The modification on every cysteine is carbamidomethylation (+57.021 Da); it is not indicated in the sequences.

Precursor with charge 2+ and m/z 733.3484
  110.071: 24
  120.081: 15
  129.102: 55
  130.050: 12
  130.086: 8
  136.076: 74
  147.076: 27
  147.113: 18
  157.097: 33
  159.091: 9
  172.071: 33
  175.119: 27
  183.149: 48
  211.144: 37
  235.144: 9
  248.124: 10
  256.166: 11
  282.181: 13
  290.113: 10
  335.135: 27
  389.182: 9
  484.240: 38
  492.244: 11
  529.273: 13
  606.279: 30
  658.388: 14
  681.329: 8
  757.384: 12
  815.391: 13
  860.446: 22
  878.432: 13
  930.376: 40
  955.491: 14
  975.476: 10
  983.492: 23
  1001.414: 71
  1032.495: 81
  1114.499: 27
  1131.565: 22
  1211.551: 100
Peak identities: y9 (1032.50) | imm. Y (136.08) | b2 (172.07) | y1 (175.12) | b3 (335.14) | y10 (1131.57) | y7 (860.45) | y5 (658.39) | y8 (975.48)
Matches:
  GNYVGDSDLQLER (99%)
Molecular formula: C61H96N18O24; Precursor mass error: -1.5 ppm; Intensity explained: 29%; Bonds covered: 7 of 12; Source protein: Tubulin beta-3 chain (TUBB3, Q2T9S0); Measured neutral mass: 1464.682 Da

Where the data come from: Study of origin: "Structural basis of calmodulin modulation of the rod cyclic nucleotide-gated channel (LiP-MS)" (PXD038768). The sample under study is from Bos taurus. Sample conditions: material: rod outer segment membranes. The proteins were cleaved with trypsin. Instrument: Orbitrap Exploris 480 (fragmentation by HCD).